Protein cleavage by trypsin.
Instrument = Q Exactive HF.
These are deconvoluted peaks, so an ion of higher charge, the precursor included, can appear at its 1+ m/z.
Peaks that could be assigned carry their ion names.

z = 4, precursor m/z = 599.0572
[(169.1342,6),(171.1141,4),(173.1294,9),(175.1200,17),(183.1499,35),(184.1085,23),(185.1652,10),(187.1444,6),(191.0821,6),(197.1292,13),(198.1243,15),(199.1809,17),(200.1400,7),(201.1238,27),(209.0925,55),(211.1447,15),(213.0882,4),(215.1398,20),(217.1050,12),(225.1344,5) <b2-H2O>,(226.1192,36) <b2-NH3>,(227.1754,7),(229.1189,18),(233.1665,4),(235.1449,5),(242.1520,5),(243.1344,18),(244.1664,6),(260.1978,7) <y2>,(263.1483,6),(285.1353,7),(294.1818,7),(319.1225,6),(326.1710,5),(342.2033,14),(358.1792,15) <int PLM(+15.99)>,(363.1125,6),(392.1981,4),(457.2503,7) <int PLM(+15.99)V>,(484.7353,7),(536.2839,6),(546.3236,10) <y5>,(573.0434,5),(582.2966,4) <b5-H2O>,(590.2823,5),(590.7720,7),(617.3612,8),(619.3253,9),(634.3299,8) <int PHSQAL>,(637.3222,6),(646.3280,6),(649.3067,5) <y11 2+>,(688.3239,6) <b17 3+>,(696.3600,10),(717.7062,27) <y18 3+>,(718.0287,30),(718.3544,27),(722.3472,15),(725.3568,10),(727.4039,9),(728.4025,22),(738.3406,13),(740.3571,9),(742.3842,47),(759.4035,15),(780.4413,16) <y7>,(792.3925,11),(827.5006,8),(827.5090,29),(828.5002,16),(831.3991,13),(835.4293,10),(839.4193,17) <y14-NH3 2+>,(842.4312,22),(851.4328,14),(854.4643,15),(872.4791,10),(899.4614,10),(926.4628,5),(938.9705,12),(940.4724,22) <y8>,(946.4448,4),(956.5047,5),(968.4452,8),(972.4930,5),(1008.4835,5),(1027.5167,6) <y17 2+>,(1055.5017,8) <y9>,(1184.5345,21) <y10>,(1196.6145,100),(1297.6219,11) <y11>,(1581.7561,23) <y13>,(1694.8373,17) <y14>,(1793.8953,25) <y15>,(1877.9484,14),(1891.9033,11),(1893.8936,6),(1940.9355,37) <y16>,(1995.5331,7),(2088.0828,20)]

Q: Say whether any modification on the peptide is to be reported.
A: Yes. To be listed: oxidation on M5 and carbamidomethylation on C13.

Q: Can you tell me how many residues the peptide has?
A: Residue count: 20.

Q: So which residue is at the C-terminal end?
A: The residue is lysine (K).

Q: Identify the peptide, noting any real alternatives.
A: NKPLM(+15.99)VIFHLEDC(+57.02)PHSQALK [99%]

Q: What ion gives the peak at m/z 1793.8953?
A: Ion y15 is the peak at m/z 1793.8953: the last 15 residues (VIFHLEDCPHSQALK), charge 1+.